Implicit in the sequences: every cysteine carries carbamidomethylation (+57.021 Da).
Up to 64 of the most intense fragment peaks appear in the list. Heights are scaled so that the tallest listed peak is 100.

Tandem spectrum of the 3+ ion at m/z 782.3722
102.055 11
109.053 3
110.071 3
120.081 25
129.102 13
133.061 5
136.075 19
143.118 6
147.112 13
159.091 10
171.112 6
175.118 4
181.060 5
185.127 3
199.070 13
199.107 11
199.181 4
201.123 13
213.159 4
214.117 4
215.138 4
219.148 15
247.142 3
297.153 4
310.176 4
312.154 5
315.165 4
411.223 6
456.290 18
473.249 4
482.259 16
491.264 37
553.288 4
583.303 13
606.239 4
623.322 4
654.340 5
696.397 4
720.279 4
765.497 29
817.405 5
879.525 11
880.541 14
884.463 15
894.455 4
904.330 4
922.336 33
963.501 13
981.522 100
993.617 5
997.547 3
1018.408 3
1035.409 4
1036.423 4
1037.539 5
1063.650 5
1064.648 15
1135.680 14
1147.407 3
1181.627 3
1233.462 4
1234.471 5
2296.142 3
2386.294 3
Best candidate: VFDDENSDIESLPTSLTATYK (firm, 99%)
Mods: none | Chemical formula: C102H157N23O40 | Calculated mass: 2344.0958 Da | Mass error: -0.4 ppm | Explained intensity: 63% | Backbone bonds with an ion: 14 of 20 | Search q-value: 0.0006 | Organism: Dictyostelium discoideum | Observed mass: 2344.095 Da | Stretches of unproven order: V1-F2, D3-E5, S7-D8, S11-L12, T14-S15
Ion assignments: 147.112 [y1]; 310.176 [y2]; 411.223 [y3]; 482.259 [y4]; 583.303 [y5]; 696.397 [y6]; 884.463 [y8]; 981.522 [y9]; 491.264 [y9^2]; 1181.627 [y11]; 247.142 [b2]; 606.239 [b5]; 720.279 [b6]; 922.336 [b8]; 1035.409 [b9]; 129.102 [y1-H2O]; 963.501 [y9-H2O]; 904.330 [b8-H2O]; 1018.408 [b9-NH3]; 1233.462 [b11-H2O]; 1234.471 [b11-NH3]; 219.148 [a2]; 171.112 [PT-CO internal]; 199.107 [PT internal]; 201.123 [SL internal]; 215.138 [LT internal]; 102.055 [immonium E]; 120.081 [immonium F]; 136.075 [immonium Y]
Probable co-eluting peptide: VNTLAALNPVIPAIR, 2+, precursor 781.47. Ions: 175.118 [y1]; 214.117 [b2]; 315.165 [b3]; 456.290 [y4]; 765.497 [y7]; 1063.650 [y10]

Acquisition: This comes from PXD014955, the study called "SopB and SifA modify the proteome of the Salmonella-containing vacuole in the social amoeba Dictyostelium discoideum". The study's record names Dictyostelium discoideum and Salmonella enterica subsp. enterica serovar Typhimurium str. 14028S. Sample conditions: fraction: gel slice 2. Protease: trypsin. Instrument = Q Exactive; fragmentation = HCD.